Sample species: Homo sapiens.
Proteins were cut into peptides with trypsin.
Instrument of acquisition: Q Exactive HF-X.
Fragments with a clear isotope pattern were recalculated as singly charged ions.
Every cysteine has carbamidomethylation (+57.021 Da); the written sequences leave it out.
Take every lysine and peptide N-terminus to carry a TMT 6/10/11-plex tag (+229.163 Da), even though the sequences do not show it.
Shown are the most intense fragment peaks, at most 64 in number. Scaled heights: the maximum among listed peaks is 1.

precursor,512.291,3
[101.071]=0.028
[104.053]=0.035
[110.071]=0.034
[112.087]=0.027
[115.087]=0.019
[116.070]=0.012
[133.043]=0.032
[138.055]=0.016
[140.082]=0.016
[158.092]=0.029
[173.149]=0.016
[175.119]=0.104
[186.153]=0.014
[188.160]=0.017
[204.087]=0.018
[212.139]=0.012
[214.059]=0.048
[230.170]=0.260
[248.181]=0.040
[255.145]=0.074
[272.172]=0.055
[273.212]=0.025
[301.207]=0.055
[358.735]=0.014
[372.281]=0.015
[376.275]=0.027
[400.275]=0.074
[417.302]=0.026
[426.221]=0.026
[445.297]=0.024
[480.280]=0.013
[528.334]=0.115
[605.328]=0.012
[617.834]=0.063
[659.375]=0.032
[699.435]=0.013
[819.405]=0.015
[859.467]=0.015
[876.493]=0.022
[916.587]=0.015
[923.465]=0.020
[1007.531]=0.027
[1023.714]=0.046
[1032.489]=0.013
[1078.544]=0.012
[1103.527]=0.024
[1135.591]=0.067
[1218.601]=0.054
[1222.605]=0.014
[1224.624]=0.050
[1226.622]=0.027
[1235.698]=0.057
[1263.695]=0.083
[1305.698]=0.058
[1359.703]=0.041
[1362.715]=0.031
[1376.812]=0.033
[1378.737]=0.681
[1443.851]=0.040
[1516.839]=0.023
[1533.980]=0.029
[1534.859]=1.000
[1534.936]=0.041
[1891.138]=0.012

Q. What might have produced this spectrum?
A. AVQMCSKPR - 0.99

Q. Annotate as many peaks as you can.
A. imm Q at 101.071 | imm M at 104.053 | imm R-NH3 at 112.087 | imm C(cam) at 133.043 | y1-NH3 at 158.092 | y1 at 175.119 | intact tag at 230.170 | y2-NH3 at 255.145 | y2 at 272.172 | a1 at 273.212 | b1 at 301.207 | y4^2+ at 358.735 | a2 at 372.281 | b2 at 400.275 | b3 at 528.334 | internal CSK at 605.328 | y8^2+ at 617.834 | b4 at 659.375 | y4-NH3 at 699.435 | b5 at 819.405 | y5-NH3 at 859.467 | y5 at 876.493 | y6 at 1007.531 | y7 at 1135.591 | a7 at 1235.698 | b7 at 1263.695 | prec at 1534.859

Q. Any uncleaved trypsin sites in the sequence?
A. No site was missed.